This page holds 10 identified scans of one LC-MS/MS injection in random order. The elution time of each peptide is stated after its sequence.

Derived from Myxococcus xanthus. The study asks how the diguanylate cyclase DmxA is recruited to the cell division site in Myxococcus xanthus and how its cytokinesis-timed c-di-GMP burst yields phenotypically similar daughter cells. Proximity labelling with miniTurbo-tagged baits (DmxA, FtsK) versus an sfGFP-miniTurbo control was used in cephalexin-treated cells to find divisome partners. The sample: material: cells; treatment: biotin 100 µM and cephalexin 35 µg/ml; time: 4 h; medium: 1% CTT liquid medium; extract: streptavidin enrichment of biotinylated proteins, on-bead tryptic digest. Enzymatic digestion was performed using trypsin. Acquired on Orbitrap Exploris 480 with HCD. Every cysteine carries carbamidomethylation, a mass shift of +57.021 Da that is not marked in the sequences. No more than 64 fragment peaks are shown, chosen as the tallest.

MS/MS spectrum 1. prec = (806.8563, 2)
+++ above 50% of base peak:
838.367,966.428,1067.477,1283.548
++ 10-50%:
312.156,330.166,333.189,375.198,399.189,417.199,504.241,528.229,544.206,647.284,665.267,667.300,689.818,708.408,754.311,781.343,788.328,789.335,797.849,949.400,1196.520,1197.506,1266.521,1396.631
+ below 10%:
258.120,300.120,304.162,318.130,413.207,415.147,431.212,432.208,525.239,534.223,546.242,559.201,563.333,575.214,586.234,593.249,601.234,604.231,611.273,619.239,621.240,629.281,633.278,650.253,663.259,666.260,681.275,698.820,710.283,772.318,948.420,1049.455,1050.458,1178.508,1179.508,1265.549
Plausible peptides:
* SELSETQGNYEAER (99%)
Peak annotations: 304.16 = y2; 375.20 = y3; 504.24 = y4; 667.30 = y5; 781.34 = y6; 838.37 = y7; 966.43 = y8; 1067.48 = y9; 1196.52 = y10; 1283.55 = y11; 1396.63 = y12; 698.82 = y12++; 330.17 = b3; 417.20 = b4; 546.24 = b5; 647.28 = b6; 948.42 = y8-H2O; 949.40 = y8-NH3; 1049.46 = y9-H2O; 1050.46 = y9-NH3; 525.24 = y9-H2O++; 1178.51 = y10-H2O; 1265.55 = y11-H2O; 1266.52 = y11-NH3; 633.28 = y11-H2O++; 689.82 = y12-H2O++; 312.16 = b3-H2O; 399.19 = b4-H2O; 528.23 = b5-H2O; 629.28 = b6-H2O; 797.85 = precursor-H2O++; 300.12 = int SET-H2O; 318.13 = int SET; 431.21 = int LSET; 1179.51 = y10-H2O iso1
RT (min): 12.1

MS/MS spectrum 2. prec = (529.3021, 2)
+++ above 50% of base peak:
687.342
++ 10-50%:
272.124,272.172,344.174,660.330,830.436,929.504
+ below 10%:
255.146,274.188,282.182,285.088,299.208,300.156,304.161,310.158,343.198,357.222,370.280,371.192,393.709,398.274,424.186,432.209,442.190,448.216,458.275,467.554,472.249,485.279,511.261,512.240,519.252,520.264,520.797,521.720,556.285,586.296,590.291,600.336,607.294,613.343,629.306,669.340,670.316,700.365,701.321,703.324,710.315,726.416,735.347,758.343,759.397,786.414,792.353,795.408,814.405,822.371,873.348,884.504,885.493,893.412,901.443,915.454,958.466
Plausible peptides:
* KVAVSDSPVR (99%)
Peak annotations: 274.19 = y2; 458.28 = y4; 660.33 = y6; 759.40 = y7; 830.44 = y8; 929.50 = y9; 299.21 = b3; 398.27 = b4; 600.34 = b6; 371.19 = y7-H2O++; 282.18 = b3-NH3; 370.28 = a4; 520.80 = precursor-NH3++
Probable second peptide in the scan: TGSLDNPAER [z=2] - 304.16 = y2; 472.25 = y4; 586.30 = y5; 701.32 = y6; 814.41 = y7; 901.44 = y8
RT (min): 9.9

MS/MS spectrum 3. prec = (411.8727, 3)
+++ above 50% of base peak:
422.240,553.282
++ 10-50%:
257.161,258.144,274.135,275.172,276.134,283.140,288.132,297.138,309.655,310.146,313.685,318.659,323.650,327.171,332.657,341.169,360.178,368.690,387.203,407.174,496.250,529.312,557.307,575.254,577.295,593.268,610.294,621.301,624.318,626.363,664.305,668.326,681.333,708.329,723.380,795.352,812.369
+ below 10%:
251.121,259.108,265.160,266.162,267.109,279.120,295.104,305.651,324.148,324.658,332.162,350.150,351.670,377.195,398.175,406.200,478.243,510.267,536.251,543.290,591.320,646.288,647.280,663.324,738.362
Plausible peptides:
* KHETNAMFQK (99%)
Peak annotations: 275.17 = y2; 422.24 = y3; 553.28 = y4; 624.32 = y5; 738.36 = y6; 266.16 = b2; 496.25 = b4; 610.29 = b5; 305.65 = b5++; 681.33 = b6; 341.17 = b6++; 812.37 = b7; 257.16 = y2-H2O; 258.14 = y2-NH3; 536.25 = y4-NH3; 377.20 = b3-H2O; 478.24 = b4-H2O; 593.27 = b5-NH3; 297.14 = b5-NH3++; 663.32 = b6-H2O; 664.31 = b6-NH3; 332.16 = b6-H2O++; 332.66 = b6-NH3++; 795.35 = b7-NH3; 398.18 = b7-NH3++; 406.20 = precursor-NH3+++; 267.11 = int HE; 276.13 = int FQ; 407.17 = int MFQ
RT (min): 11.0

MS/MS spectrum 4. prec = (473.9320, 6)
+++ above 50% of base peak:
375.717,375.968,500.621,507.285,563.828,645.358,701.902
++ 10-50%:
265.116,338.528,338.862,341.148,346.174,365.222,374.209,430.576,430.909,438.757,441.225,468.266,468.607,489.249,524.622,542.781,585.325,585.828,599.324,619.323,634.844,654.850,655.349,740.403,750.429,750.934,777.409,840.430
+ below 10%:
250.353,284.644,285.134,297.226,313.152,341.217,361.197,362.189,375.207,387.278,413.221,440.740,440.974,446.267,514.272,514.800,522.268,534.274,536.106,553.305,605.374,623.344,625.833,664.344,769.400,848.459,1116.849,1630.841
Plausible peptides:
* YTVKPGPHFGLAAPLYLHFTSPIRR (99%)
Peak annotations: 365.22 = y6++; 438.76 = y7++; 507.29 = y8++; 338.53 = y8+++; 563.83 = y9++; 645.36 = y10++; 430.58 = y10+++; 701.90 = y11++; 468.27 = y11+++; 750.43 = y12++; 500.62 = y12+++; 265.12 = b2; 440.74 = b8++; 514.27 = b9++; 542.78 = b10++; 362.19 = b10+++; 599.32 = b11++; 634.84 = b12++; 346.17 = b3-H2O; 534.27 = b10-NH3++; 625.83 = b12-H2O++; 285.13 = int HF; 374.21 = int PLY; 338.86 = y8+++ iso1; 430.91 = y10+++ iso1; 750.93 = y12++ iso1
RT (min): 36.6

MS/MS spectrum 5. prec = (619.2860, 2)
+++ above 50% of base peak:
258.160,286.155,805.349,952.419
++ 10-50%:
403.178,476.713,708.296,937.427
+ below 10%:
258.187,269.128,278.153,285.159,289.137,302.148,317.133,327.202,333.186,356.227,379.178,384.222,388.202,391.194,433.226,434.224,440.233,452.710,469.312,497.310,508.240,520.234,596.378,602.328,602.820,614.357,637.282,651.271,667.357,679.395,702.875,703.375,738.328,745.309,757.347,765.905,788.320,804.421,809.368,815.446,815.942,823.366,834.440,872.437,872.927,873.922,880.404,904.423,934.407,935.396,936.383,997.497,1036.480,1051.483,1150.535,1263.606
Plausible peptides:
* WVFPGMESER (99%)
Peak annotations: 391.19 = y3; 520.23 = y4; 651.27 = y5; 708.30 = y6; 805.35 = y7; 403.18 = y7++; 952.42 = y8; 476.71 = y8++; 1051.48 = y9; 286.16 = b2; 433.23 = b3; 934.41 = b8; 317.13 = y5-H2O++; 788.32 = y7-NH3; 935.40 = y8-NH3; 258.16 = a2; 302.15 = int FPG
RT (min): 27.0

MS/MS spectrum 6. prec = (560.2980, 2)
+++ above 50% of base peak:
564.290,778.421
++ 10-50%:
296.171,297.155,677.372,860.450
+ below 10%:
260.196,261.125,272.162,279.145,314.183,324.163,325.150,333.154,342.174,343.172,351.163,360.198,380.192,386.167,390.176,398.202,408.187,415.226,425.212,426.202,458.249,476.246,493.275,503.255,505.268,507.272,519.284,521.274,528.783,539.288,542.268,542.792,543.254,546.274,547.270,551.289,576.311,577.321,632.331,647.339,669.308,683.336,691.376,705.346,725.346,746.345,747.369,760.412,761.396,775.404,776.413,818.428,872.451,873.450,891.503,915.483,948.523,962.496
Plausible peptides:
* GNGITIGFNAR (99%)
Peak annotations: 360.20 = y3; 507.27 = y4; 564.29 = y5; 677.37 = y6; 778.42 = y7; 891.50 = y8; 948.52 = y9; 342.17 = b4; 343.17 = y3-NH3; 761.40 = y7-NH3; 324.16 = b4-H2O; 325.15 = b4-NH3; 425.21 = b5-H2O; 426.20 = b5-NH3; 539.29 = b6-NH3; 314.18 = a4; 551.29 = precursor-H2O++; 272.16 = int GIT; 333.15 = int FNA; 390.18 = int GFNA
RT (min): 20.7

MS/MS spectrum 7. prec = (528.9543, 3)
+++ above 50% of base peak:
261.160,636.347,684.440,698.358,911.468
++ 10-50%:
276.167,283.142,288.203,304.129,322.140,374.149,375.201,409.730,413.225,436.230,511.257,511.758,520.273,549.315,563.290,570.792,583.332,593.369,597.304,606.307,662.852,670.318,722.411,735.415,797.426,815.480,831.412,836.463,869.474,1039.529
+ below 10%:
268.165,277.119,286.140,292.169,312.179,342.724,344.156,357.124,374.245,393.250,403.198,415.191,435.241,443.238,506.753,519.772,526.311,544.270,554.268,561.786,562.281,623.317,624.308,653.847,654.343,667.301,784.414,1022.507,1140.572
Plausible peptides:
* FLLATQNVDGLHTR (99%)
Peak annotations: 276.17 = y2; 413.23 = y3; 526.31 = y4; 583.33 = y5; 292.17 = y5++; 698.36 = y6; 797.43 = y7; 911.47 = y8; 1039.53 = y9; 520.27 = y9++; 1140.57 = y10; 570.79 = y10++; 606.31 = y11++; 662.85 = y12++; 261.16 = b2; 374.25 = b3; 1022.51 = y9-NH3; 511.76 = y9-NH3++; 561.79 = y10-H2O++; 562.28 = y10-NH3++; 597.30 = y11-H2O++; 653.85 = y12-H2O++; 654.34 = y12-NH3++; 286.14 = int DGL; 344.16 = int TQN; 415.19 = int ATQN
RT (min): 22.7

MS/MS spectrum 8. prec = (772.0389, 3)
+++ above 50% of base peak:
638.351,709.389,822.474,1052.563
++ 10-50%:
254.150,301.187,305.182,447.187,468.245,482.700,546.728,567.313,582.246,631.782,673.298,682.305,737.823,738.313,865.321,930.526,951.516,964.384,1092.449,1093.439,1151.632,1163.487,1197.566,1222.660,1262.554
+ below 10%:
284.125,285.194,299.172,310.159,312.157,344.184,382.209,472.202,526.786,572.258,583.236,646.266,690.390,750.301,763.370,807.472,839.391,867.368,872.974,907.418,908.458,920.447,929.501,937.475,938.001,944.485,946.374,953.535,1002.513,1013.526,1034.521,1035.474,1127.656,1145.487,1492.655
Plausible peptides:
* YGPESSEDVQAVTELAAVYSAK (99%)
Peak annotations: 305.18 = y3; 468.25 = y4; 567.31 = y5; 638.35 = y6; 709.39 = y7; 822.47 = y8; 951.52 = y9; 1052.56 = y10; 526.79 = y10++; 1151.63 = y11; 1222.66 = y12; 447.19 = b4; 750.30 = b7; 865.32 = b8; 964.38 = b9; 1092.45 = b10; 1163.49 = b11; 1262.55 = b12; 1492.66 = b14; 946.37 = b9-H2O; 284.13 = int GPE; 299.17 = int VQA; 344.18 = int TEL; 472.20 = int EDVQ
RT (min): 32.4

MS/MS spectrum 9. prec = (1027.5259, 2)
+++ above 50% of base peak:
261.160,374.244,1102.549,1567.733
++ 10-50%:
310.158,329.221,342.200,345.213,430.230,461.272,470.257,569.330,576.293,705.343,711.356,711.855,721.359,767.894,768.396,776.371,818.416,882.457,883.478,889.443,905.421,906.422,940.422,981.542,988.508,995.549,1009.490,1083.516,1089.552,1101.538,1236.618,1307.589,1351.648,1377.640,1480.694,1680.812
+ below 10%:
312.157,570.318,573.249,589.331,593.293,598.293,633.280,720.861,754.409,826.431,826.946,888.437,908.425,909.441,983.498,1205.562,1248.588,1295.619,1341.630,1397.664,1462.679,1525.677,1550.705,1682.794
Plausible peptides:
* FLLISEDFTVANDMLTPK (99%)
Peak annotations: 345.21 = y3; 589.33 = y5; 889.44 = y8; 988.51 = y9; 1089.55 = y10; 1236.62 = y11; 1351.65 = y12; 1480.69 = y13; 1567.73 = y14; 1680.81 = y15; 261.16 = b2; 374.24 = b3; 818.42 = b7; 1462.68 = y13-H2O; 1550.71 = y14-NH3; 888.44 = y16-H2O++
RT (min): 39.5

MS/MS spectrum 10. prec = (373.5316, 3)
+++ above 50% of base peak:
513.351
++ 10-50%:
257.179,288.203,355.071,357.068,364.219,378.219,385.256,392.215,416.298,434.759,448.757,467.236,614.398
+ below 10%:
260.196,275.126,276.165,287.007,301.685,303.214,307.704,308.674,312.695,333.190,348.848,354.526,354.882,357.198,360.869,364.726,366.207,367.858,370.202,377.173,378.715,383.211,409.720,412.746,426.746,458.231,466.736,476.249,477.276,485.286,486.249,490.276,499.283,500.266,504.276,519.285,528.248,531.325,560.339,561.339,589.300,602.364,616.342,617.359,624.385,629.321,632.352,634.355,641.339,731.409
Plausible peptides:
* GKDSEADKLR (99%)
Peak annotations: 288.20 = y2; 416.30 = y3; 531.33 = y4; 602.36 = y5; 301.69 = y5++; 731.41 = y6; 366.21 = y6++; 409.72 = y7++; 467.24 = y8++; 354.53 = y9+++; 357.20 = y6-H2O++; 458.23 = y8-H2O++; 367.86 = precursor-NH3+++
RT (min): 8.9